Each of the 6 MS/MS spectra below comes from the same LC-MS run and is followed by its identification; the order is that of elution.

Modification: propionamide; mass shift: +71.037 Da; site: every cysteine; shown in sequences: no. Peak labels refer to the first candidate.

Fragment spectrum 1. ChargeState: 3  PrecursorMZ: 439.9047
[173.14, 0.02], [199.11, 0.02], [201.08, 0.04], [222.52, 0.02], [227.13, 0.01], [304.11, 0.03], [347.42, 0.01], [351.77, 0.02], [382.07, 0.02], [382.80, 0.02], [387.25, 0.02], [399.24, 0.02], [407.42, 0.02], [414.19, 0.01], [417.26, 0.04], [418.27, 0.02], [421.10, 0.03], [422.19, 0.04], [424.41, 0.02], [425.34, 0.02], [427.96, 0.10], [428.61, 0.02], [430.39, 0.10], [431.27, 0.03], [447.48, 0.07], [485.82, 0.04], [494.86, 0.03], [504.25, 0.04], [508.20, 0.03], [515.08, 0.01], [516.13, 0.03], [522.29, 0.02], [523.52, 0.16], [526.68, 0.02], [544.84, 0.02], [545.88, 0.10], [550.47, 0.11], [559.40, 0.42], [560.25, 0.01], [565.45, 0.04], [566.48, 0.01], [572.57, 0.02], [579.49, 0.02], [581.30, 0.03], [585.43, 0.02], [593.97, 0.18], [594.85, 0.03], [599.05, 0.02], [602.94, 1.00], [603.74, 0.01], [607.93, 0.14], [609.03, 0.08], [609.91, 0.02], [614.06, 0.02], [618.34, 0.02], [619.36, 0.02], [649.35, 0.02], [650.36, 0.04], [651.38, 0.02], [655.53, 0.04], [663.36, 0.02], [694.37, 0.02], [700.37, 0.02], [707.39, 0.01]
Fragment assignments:
mz,ion
173.14,a2
201.08,b2
304.11,y2
417.26,y3
430.39,a4 or y7(2+)
494.86,y8(2+)
504.25,y4
550.47,y9-H2O(2+)
559.40,y9(2+)
593.97,y10-H2O(2+)
602.94,y10(2+)
618.34,y5
ID: ISEKLENSLER
ID confidence: 0.99
Precursor mass error: -1.0 ppm

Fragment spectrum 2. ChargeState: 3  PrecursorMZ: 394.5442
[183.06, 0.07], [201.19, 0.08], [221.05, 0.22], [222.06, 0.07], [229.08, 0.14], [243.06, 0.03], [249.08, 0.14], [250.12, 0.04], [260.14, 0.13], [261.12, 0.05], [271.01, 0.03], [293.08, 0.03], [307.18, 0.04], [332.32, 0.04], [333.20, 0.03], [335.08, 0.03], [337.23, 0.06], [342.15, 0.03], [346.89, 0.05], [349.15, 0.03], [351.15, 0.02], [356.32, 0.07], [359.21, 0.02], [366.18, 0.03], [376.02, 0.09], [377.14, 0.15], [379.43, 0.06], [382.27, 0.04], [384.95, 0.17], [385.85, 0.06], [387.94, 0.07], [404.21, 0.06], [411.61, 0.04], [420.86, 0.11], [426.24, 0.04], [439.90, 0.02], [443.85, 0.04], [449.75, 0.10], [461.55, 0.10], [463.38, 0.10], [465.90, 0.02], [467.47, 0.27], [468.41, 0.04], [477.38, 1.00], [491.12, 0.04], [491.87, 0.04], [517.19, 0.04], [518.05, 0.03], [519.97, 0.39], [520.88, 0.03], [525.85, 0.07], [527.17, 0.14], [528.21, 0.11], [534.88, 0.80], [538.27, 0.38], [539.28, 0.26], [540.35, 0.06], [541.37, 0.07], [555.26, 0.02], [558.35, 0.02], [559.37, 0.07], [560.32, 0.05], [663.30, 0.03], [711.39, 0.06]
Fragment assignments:
mz,ion
229.08,b2
342.15,b3
420.86,y8(2+)
426.24,y4
449.75,b9(2+)
477.38,y9(2+)
534.88,y10(2+)
541.37,y5
711.39,y7
ID: LDIEGIDAAHK
ID confidence: 0.99
Precursor mass error: +1.7 ppm

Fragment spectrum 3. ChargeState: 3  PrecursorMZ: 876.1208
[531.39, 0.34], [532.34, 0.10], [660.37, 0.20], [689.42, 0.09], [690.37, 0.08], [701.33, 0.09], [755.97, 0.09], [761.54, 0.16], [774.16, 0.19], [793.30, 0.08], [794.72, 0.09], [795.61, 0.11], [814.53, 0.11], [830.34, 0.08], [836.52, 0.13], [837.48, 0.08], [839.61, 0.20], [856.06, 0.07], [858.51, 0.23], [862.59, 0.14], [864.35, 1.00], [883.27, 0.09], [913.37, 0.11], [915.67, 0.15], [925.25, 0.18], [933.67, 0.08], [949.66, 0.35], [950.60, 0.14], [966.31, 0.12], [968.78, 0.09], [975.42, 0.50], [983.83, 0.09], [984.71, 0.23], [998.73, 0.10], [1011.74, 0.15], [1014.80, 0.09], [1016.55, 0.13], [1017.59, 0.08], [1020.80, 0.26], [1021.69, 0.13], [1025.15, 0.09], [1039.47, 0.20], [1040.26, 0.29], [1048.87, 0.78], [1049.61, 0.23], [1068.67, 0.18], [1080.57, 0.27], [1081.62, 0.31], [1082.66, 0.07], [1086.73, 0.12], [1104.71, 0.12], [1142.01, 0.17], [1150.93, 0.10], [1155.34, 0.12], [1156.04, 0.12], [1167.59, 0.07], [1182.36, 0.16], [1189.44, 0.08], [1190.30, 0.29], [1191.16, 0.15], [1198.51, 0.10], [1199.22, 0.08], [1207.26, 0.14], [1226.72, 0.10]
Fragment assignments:
mz,ion
531.39,y5
532.34,y5+i
660.37,y6
761.54,y7
774.16,y16(2+)
836.52,b8
837.48,b8+i
839.61,y17(2+) or b17(2+)
862.59,y8
883.27,b18(2+)
933.67,b19(2+)
949.66,y9 or b9
975.42,b20-H2O(2+)
1048.87,b21(2+)
1080.57,b10
1086.73,y22(2+)
1150.93,y23(2+)
1190.30,b24(2+)
1207.26,y24(2+)
ID: NVIQNPAVLMPTLGSAASTTEPGETK
ID confidence: 0.90
Precursor mass error: +3.3 ppm

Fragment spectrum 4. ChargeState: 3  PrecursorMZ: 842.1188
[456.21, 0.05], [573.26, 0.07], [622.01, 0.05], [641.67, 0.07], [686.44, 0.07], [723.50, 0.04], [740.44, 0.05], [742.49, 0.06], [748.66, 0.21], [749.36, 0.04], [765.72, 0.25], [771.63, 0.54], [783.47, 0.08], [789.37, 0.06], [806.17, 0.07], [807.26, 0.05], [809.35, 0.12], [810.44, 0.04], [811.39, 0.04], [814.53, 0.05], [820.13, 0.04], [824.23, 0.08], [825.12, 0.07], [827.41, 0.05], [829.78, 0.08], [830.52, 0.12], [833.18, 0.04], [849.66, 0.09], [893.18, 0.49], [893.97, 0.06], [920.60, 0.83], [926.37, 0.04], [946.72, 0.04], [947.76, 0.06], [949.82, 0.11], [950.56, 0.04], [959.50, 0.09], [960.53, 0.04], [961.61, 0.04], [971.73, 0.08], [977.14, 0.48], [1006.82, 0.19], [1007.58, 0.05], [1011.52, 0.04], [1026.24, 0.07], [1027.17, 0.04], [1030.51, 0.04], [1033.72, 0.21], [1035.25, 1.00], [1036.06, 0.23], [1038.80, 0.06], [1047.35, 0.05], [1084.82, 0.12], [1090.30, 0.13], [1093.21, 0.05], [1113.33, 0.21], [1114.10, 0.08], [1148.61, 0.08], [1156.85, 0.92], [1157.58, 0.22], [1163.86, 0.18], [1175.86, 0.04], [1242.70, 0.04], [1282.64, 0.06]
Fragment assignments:
mz,ion
622.01,b13(2+)
740.44,b8
748.66,y14(2+)
771.63,y23(3+)
783.47,b16(2+)
789.37,y7
806.17,y15(2+)
809.35,y24(3+) or b9-H2O
827.41,b9
849.66,y16(2+)
893.18,y17(2+)
949.82,y18(2+)
959.50,y9
960.53,y9+i
961.61,b20(2+)
1006.82,y19(2+)
1011.52,b11-H2O
1035.25,y20(2+)
1084.82,y21(2+)
1113.33,y22(2+)
1156.85,y23(2+)
1175.86,b24(2+)
1242.70,b13
1282.64,y12
ID: VLSGVGNLSSDGRPILGLDAEDLAR
ID confidence: 0.99
Precursor mass error: +2.1 ppm

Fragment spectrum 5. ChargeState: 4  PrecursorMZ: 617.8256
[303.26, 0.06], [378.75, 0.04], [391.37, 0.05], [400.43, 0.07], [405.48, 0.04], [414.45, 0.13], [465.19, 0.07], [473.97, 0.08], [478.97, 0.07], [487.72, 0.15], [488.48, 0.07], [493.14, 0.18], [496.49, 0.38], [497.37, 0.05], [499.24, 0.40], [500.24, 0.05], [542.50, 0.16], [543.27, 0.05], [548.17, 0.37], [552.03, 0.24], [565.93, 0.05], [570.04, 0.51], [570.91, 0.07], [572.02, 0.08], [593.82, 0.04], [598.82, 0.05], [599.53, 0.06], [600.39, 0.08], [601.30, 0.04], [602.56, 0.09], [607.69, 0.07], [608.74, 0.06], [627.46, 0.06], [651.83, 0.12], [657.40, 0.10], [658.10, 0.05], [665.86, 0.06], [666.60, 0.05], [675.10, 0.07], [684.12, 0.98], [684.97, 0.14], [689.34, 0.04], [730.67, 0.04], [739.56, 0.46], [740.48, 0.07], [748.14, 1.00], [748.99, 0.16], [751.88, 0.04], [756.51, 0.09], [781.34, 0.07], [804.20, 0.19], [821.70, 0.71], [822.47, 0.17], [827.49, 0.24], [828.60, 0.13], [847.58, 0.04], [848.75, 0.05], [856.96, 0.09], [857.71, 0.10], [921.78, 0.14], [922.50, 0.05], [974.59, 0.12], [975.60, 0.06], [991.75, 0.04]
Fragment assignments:
mz,ion
303.26,y2
414.45,b8(2+)
487.72,b9(2+)
496.49,y8(2+)
499.24,b5 or y12(3+)
548.17,y13(3+)
552.03,b10(2+)
570.04,y9(2+)
627.46,b6
665.86,b12(2+)
684.12,y11(2+)
739.56,b13(2+)
748.14,y12(2+)
756.51,b7
781.34,y6
821.70,y13(2+)
827.49,b8
828.60,b8+i
856.96,y14(2+)
921.78,y15(2+)
974.59,b9
975.60,b9+i
ID: KSLGLQEAFQEVFPIESFDKR
ID confidence: 0.99
Precursor mass error: -0.6 ppm

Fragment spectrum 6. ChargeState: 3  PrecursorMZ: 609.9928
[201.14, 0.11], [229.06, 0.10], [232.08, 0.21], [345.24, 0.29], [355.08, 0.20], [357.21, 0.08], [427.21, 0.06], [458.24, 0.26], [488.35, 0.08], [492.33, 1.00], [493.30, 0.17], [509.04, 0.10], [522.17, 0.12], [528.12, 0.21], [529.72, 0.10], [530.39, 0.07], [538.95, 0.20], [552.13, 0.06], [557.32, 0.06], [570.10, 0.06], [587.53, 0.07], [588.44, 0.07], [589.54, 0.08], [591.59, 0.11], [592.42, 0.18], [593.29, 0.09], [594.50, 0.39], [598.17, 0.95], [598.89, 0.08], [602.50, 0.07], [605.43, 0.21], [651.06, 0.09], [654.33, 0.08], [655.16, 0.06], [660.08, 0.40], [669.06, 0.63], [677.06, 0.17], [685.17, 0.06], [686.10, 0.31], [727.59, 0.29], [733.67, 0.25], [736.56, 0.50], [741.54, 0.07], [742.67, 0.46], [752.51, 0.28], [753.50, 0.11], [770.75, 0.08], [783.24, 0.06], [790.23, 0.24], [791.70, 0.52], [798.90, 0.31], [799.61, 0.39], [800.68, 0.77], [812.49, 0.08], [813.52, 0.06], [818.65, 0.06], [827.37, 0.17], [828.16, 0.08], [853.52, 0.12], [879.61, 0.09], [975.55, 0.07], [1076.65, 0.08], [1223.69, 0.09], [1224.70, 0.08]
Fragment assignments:
mz,ion
201.14,a2
229.06,b2
232.08,y2
345.24,y3
357.21,b3
427.21,y7(2+)
458.24,b4
488.35,b9(2+)
492.33,y4
493.30,y4+i
509.04,y8(2+)
538.95,b10(2+)
605.43,y5
654.33,b6
660.08,b12-H2O(2+)
669.06,b12(2+)
677.06,y12-H2O(2+)
686.10,y12(2+)
727.59,y13-H2O(2+)
733.67,b13-H2O(2+)
736.56,y13(2+)
741.54,b7
742.67,b13(2+)
752.51,y6
753.50,y6+i
798.90,b14(2+)
800.68,y14(2+)
812.49,b8
818.65,b15-H2O(2+)
827.37,b15(2+)
853.52,y7
975.55,b9
1076.65,b10
1223.69,b11
1224.70,b11+i
ID: DIQTPVSAYTFLFLGR
ID confidence: 0.99
Precursor mass error: -0.1 ppm

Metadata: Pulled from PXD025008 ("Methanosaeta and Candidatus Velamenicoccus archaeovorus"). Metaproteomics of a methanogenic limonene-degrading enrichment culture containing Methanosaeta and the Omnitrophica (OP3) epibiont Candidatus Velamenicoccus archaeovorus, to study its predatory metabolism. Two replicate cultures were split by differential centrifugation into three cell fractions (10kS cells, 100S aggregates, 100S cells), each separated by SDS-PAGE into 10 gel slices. Sample details: run type: fraction series; organism: Methanosaeta and Candidatus Velamenicoccus archaeovorus (enrichment culture); material: cells; medium: methanogenic medium with limonene as carbon source; extract: 10 000 S pellet (10kS cells); fraction: gel slice 02. enzyme=trypsin. Instrument: LTQ Orbitrap Velos; fragmentation: CID. Fragment m/z values are accurate only to about 0.5.